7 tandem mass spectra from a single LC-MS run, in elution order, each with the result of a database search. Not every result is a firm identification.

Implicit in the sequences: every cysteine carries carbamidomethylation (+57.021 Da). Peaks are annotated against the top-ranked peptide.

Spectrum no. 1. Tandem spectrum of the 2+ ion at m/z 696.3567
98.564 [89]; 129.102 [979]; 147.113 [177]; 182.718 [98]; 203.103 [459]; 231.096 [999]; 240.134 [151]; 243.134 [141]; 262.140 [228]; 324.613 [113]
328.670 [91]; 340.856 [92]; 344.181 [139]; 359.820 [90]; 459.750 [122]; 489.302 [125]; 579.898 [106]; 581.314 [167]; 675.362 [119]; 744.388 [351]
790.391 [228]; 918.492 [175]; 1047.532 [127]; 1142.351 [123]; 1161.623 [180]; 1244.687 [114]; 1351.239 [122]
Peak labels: 231.096 = b2; 129.102 = y1-H2O; 203.103 = a2; 262.140 = y2; 790.391 = y7; 147.113 = y1; 918.492 = y8; 243.134 = internal EI; 344.181 = b3; 1047.532 = y9; 489.302 = y4; 459.750 = y8^2; 675.362 = y6
Ranked matches:
1. TEIEKDGEKVDK picked at isotope +1 (very strong, 99%)
Explained intensity: 68%
Backbone bonds with an ion: 8 of 11
Taxon: Mytilus edulis

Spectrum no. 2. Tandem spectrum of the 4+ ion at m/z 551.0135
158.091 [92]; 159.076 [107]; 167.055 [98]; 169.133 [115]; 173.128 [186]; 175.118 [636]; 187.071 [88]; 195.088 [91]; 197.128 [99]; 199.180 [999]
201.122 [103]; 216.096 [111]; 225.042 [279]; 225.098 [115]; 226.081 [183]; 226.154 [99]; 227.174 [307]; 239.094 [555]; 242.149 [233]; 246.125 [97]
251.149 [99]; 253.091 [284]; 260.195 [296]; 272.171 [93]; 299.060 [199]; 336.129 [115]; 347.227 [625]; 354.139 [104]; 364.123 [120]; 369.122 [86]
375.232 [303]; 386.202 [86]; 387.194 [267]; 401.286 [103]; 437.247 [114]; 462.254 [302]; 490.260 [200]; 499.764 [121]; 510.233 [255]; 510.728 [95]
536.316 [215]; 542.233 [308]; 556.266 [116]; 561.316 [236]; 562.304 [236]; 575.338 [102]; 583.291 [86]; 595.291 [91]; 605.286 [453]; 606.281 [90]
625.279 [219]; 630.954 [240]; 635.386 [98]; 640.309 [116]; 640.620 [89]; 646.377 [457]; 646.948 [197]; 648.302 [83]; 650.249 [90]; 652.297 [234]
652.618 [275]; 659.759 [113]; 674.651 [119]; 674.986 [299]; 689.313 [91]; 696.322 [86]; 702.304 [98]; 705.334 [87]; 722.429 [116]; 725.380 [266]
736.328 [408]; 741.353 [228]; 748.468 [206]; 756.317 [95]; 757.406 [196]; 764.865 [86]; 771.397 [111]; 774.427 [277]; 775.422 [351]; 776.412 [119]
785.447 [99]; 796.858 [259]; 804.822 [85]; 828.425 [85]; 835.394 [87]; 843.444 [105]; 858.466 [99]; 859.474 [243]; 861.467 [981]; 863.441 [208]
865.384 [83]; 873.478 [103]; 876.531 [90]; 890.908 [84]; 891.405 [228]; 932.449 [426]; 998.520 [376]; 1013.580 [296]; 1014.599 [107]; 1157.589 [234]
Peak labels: 199.180 = a2; 861.467 = y8; 347.227 = y3; 646.377 = y6; 998.520 = y9; 542.233 = b15^3; 227.174 = b2; 462.254 = y4; 260.195 = y2; 774.427 = y7; 796.858 = y15^2; 757.406 = y7-NH3; 499.764 = y9^2; 336.129 = internal DHT-H2O; 843.444 = y8-H2O; 354.139 = internal DHT; 575.338 = y5; 764.865 = y15-CH4SO^2; 865.384 = y16^2
Ranked matches:
1. ILQDHTDSSGM[Oxidation]HSQALDSLK picked at isotope +2 (strong, 95%)
2. ILQ[Deamidated]DHTDSSGM[Oxidation]HSQALDSLK picked at isotope +1 (very weak, 5%)
Explained intensity: 30%
Backbone bonds with an ion: 11 of 19
Taxon: Mytilus edulis

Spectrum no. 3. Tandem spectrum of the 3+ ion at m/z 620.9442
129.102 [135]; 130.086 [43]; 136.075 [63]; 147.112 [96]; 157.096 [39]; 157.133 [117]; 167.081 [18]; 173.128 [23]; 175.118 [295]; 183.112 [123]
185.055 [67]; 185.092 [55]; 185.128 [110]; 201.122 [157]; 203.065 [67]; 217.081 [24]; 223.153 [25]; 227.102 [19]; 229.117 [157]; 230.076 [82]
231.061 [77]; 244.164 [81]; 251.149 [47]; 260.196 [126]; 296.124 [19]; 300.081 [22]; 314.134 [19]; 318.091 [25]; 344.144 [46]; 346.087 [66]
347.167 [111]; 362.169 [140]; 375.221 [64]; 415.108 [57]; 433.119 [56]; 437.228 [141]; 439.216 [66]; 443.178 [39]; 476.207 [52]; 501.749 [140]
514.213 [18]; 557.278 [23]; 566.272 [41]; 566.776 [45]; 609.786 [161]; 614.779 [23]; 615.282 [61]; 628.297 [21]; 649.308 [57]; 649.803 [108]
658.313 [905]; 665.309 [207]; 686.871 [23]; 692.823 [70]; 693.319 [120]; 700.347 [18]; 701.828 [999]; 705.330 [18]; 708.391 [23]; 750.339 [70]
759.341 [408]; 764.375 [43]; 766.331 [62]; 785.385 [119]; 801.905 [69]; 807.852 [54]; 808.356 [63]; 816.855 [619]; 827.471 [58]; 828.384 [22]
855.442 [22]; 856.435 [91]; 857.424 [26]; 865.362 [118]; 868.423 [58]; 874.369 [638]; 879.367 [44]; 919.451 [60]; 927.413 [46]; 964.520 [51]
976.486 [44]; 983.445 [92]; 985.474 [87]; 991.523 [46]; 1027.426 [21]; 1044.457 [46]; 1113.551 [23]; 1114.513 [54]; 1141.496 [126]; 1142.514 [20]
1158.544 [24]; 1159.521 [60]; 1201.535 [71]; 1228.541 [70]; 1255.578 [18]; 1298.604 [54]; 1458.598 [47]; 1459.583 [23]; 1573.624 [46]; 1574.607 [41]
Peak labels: no assignments
Ranked matches: unassigned

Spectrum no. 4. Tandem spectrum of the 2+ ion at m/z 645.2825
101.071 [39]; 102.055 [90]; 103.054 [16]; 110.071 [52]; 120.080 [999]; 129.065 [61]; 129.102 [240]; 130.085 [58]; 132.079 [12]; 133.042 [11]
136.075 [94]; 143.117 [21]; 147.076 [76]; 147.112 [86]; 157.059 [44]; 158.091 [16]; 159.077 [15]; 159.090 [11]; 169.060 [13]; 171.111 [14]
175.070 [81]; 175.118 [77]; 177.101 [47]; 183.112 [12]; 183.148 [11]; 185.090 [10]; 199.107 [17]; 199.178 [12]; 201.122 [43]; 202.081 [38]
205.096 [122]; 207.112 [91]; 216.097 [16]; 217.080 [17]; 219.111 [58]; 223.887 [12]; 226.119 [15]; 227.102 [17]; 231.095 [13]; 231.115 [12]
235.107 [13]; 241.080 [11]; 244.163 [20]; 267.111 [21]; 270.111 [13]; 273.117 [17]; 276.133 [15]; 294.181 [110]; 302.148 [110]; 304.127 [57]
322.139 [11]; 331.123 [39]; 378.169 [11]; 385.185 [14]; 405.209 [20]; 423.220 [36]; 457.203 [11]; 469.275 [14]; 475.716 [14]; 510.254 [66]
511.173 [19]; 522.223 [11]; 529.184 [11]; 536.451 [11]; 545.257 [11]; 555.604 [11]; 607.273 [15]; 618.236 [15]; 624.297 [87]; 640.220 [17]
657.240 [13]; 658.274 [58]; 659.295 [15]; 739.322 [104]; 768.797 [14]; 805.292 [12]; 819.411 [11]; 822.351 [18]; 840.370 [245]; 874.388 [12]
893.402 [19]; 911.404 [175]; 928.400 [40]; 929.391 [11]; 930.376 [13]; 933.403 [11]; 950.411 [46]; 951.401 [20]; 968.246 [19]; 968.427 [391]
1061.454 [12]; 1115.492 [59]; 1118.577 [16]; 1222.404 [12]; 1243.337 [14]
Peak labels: 120.080 = imm. F; 968.427 = y9; 840.370 = y7; 129.102 = y1-H2O; 911.404 = y8; 205.096 = internal FG; 294.181 = y2; 739.322 = y6; 207.112 = internal SF-CO; 102.055 = imm. E; 624.297 = y5; 147.112 = y1; 175.070 = b2; 147.076 = a2; 510.254 = y4; 129.065 = internal GA; 1115.492 = y10; 130.085 = y1-NH3; 304.127 = b3-H2O; 177.101 = internal FG-CO; 950.411 = y9-H2O; 157.059 = b2-H2O; 331.123 = internal TDN; 101.071 = internal GA-CO; 202.081 = internal NS; 423.220 = y3; 405.209 = y3-H2O; 951.401 = y9-NH3; 893.402 = y8-H2O; 822.351 = y7-H2O; 217.080 = internal TD; 607.273 = y5-NH3; 276.133 = internal FGA; 475.716 = y9-H2O^2; 235.107 = internal SF; 322.139 = b3
Ranked matches:
1. SSFGATDNSEFK (moderate, 75%)

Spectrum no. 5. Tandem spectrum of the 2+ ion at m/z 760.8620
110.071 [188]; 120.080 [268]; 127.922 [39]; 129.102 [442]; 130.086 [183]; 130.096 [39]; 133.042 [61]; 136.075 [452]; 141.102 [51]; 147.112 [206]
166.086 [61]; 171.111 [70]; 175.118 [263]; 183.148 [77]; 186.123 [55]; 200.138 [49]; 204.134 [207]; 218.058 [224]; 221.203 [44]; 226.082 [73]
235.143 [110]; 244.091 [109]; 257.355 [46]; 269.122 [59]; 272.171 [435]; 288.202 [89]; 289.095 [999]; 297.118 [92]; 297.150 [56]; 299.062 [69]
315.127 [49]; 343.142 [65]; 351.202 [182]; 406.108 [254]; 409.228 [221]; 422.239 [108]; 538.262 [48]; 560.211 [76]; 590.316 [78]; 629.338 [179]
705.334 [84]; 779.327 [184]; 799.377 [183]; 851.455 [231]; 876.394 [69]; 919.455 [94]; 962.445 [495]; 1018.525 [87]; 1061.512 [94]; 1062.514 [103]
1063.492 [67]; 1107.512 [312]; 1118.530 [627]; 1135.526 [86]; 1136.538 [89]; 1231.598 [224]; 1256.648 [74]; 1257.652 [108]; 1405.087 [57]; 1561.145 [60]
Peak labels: 289.095 = b3; 1118.530 = y9; 962.445 = y7; 136.075 = imm. Y; 272.171 = y2; 120.080 = imm. F; 175.118 = y1; 218.058 = b2; 409.228 = y3; 110.071 = imm. H; 799.377 = y6; 1062.514 = y8 iso1; 1061.512 = y8; 171.111 = internal LG; 133.042 = a1
Ranked matches:
1. CGALGVYNFEHPR picked at isotope +1 (very strong, 99%)
Explained intensity: 48%
Backbone bonds with an ion: 9 of 12

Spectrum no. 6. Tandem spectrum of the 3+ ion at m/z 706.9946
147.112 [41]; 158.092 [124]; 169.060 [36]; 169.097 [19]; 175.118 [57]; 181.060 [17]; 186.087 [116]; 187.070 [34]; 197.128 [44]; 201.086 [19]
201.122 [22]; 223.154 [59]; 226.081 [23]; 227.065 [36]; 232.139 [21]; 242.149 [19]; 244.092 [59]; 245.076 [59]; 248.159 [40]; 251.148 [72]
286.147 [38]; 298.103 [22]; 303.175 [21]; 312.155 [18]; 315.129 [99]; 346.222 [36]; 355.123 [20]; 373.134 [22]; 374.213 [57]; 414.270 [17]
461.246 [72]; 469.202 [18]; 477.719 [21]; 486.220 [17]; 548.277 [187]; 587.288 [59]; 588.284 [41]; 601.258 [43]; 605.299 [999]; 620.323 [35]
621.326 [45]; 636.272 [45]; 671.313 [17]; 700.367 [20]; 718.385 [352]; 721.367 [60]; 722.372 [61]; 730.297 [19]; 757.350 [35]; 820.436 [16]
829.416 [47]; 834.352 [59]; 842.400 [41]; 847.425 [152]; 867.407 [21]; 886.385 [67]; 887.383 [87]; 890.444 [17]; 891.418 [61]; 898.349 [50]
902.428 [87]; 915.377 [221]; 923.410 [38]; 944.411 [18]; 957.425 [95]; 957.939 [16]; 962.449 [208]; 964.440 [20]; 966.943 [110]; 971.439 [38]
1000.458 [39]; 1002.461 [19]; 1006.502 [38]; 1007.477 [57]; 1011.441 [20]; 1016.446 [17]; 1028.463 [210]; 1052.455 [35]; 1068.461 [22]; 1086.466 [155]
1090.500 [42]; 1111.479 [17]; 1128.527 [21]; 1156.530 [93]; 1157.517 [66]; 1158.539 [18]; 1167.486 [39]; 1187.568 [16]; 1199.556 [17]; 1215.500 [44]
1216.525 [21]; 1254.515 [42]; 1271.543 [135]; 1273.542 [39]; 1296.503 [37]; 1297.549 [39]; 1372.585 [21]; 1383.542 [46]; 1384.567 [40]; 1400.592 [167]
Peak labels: 605.299 = y7; 718.385 = y8; 915.377 = b8; 1028.463 = b9; 962.449 = y10; 548.277 = y6; 1400.592 = b12; 847.425 = y9; 1271.543 = b11; 158.092 = a2; 186.087 = b2; 966.943 = y18^2; 315.129 = b3; 1156.530 = b10; 887.383 = a8; 902.428 = y17^2; 461.246 = y5; 245.076 = internal DE; 244.092 = internal QD; 587.288 = y7-H2O; 175.118 = y1; 374.213 = y4; 898.349 = b8-NH3; 829.416 = y9-H2O; 636.272 = b11^2; 1254.515 = b11-NH3; 1090.500 = y11; 286.147 = y3-NH3; 227.065 = internal DE-H2O; 169.060 = b2-NH3; 757.350 = b13^2; 298.103 = b3-NH3; 373.134 = internal QDE; 303.175 = y3; 232.139 = y2; 1128.527 = a10; 1372.585 = a12; 1011.441 = b9-NH3; 355.123 = internal QDE-H2O; 700.367 = y8-H2O; 242.149 = internal LQ; 1002.461 = y19^2; 201.086 = internal AE; 671.313 = b6; 486.220 = internal DELQ; 957.939 = y18-H2O^2
Ranked matches:
1. NAEAERDELQDEIGSSAAGR picked at isotope +1 (very strong, 99%)
Explained intensity: 68%
Backbone bonds with an ion: 16 of 19
Taxon: Mytilus edulis

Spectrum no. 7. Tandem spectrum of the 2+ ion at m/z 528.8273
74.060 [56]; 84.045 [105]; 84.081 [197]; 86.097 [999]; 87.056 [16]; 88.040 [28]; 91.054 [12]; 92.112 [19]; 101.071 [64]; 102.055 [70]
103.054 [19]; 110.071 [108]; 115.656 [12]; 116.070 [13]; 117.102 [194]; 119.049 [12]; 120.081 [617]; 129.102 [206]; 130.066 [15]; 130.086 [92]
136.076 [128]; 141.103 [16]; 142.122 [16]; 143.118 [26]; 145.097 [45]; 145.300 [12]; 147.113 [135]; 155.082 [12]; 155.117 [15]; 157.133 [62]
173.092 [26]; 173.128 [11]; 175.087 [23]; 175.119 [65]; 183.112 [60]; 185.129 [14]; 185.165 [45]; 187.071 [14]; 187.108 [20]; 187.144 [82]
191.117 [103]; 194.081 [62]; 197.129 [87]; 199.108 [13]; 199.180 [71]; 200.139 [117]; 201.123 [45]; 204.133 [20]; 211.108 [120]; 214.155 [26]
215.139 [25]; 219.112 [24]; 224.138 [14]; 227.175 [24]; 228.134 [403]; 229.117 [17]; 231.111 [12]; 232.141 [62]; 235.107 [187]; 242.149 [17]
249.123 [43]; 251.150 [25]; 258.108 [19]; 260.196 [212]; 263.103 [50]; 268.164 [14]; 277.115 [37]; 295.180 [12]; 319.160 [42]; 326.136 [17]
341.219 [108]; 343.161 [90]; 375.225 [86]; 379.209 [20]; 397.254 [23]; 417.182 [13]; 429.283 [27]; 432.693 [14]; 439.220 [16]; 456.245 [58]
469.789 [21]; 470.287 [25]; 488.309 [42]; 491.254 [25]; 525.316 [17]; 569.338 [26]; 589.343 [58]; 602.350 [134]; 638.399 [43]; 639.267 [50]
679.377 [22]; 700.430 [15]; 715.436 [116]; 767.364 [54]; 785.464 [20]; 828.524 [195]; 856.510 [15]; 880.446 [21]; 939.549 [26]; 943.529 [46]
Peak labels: 86.097 = imm. L/I; 228.134 = b2; 260.196 = y2; 129.102 = y1-H2O; 84.081 = imm. K-NH3; 828.524 = y7; 147.113 = y1; 602.350 = y5; 211.108 = b2-NH3; 200.139 = a2; 715.436 = y6; 341.219 = b3; 84.045 = imm. Q-NH3; 130.086 = y1-NH3; 343.161 = internal NLD; 375.225 = y3; 199.180 = internal LI-CO; 101.071 = imm. Q; 456.245 = internal INLD; 201.123 = internal LD-CO; 488.309 = y4; 88.040 = imm. D; 214.155 = internal QL-CO; 939.549 = y8-NH3; 470.287 = y8-NH3^2; 227.175 = internal LI; 469.789 = y8-H2O^2; 242.149 = internal QL; 229.117 = internal LD; 87.056 = imm. N
Ranked matches:
1. VQLINLDLK picked at isotope +1 (very strong, 99%)
Explained intensity: 54%
Backbone bonds with an ion: 7 of 8
Taxon: Mytilus edulis

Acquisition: The biological material was derived from Mytilus edulis. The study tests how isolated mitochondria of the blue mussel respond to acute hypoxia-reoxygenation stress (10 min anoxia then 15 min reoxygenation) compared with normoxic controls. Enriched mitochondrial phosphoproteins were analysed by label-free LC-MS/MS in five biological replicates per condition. Digestive gland mitochondria; Pro-Q Diamond phosphoprotein enrichment; short SDS-PAGE, in-gel reduction, alkylation, trypsin digestion, StageTip cleanup; nano-LC reversed phase ESI-MS/MS on Q Exactive Plus, label-free. Sample conditions: material: digestive gland mitochondria; extract: phosphoprotein enrichment; treatment: normoxic control. The protein sample was treated with trypsin for digestion.